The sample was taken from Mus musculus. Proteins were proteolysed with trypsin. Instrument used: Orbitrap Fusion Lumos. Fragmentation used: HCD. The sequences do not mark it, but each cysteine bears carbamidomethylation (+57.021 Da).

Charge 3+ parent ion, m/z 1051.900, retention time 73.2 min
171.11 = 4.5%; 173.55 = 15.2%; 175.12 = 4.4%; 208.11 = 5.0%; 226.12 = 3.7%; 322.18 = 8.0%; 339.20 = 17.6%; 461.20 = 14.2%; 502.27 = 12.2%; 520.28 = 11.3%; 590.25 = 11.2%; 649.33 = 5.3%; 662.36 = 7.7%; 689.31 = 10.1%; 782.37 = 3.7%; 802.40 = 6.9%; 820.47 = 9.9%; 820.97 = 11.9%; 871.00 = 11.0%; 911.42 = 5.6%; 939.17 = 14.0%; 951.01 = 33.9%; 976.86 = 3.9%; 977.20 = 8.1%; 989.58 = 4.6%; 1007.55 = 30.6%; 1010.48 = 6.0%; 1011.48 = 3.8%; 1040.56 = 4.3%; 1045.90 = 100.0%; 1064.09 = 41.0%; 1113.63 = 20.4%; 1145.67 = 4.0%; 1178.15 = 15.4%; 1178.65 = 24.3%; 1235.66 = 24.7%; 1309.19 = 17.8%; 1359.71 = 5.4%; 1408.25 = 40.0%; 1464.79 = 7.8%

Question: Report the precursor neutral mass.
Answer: It comes to 3152.678 Da, via (m/z − 1.00728) × 3.

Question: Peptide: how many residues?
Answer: 27 residues long.

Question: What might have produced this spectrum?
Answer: QPLPTFDEVLLCTPATTIEEVELLLRR
How sure: firm, 99%

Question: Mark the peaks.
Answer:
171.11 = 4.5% [?]; 173.55 = 15.2% [?]; 175.12 = 4.4% [y1]; 208.11 = 5.0% [b2-H2O]; 226.12 = 3.7% [b2]; 322.18 = 8.0% [b3-NH3]; 339.20 = 17.6% [b3]; 461.20 = 14.2% [internal PTFD]; 502.27 = 12.2% [?]; 520.28 = 11.3% [b5-NH3]; 590.25 = 11.2% [internal PTFDE]; 649.33 = 5.3% [?]; 662.36 = 7.7% [?]; 689.31 = 10.1% [internal PTFDEV]; 782.37 = 3.7% [b7-NH3]; 802.40 = 6.9% [?]; 820.47 = 9.9% [y14 2+]; 820.97 = 11.9% [y14 2+ M+1]; 871.00 = 11.0% [y15 2+]; 911.42 = 5.6% [b8-NH3]; 939.17 = 14.0% [y24 3+]; 951.01 = 33.9% [y16 2+]; 976.86 = 3.9% [y25 3+]; 977.20 = 8.1% [y25 3+ M+1]; 989.58 = 4.6% [?]; 1007.55 = 30.6% [y17 2+]; 1010.48 = 6.0% [b9-NH3]; 1011.48 = 3.8% [?]; 1040.56 = 4.3% [?]; 1045.90 = 100.0% [precursor-H2O 3+]; 1064.09 = 41.0% [y18 2+]; 1113.63 = 20.4% [y19 2+]; 1145.67 = 4.0% [?]; 1178.15 = 15.4% [y20 2+]; 1178.65 = 24.3% [y20 2+ M+1]; 1235.66 = 24.7% [y21 2+]; 1309.19 = 17.8% [y22 2+]; 1359.71 = 5.4% [y23 2+]; 1408.25 = 40.0% [y24 2+]; 1464.79 = 7.8% [y25 2+]